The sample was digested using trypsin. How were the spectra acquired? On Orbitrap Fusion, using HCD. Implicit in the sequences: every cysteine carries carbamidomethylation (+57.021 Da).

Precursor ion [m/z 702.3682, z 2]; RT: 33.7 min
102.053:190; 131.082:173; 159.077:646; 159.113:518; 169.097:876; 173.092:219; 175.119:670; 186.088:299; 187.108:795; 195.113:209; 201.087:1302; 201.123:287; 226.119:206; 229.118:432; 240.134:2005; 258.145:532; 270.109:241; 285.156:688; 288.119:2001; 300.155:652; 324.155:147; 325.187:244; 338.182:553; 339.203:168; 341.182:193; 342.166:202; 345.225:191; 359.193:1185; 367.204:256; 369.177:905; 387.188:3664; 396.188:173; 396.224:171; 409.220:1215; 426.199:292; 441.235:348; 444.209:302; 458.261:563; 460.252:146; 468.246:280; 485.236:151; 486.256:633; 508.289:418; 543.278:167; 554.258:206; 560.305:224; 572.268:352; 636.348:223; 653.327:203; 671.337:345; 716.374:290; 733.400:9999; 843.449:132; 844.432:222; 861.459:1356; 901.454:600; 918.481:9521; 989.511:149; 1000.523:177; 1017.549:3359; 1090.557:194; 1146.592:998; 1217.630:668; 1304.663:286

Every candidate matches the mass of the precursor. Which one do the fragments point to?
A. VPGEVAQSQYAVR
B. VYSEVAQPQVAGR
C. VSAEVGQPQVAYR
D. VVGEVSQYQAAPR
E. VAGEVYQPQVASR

C; VSAEVGQPQVAYR.

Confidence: almost certain, 99%
Fragment ions: y6 733.400 | y8 918.481 | b4 387.188 | y9 1017.549 | b3-H2O 240.134 | int SAE 288.119 | y7 861.459 | int AE 201.087 | y3 409.220 | a4 359.193 | y10 1146.592 | b4-H2O 369.177 | b2-H2O 169.097 | b2 187.108 | int VGQ 285.156 | y1 175.119 | y11 1217.630 | int AEV 300.155 | int SA 159.077 | b5 486.256 | y8-NH3 901.454 | a5 458.261 | y2 338.182 | b3 258.145 | a2 159.113 | int EV 229.118 | y4 508.289 | b7 671.337 | int GQ 186.088 | y6-NH3 716.374 | int EV-CO 201.123 | y12 1304.663 | b5-H2O 468.246 | y6++ 367.204 | int PQV 325.187 | int SAE-H2O 270.109 | y5 636.348 | y7-NH3 844.432 | int AE-CO 173.092 | int QP 226.119 | b7-H2O 653.327 | y9-NH3 1000.523 | int SA-CO 131.082 | int PQVA 396.224 | b6 543.278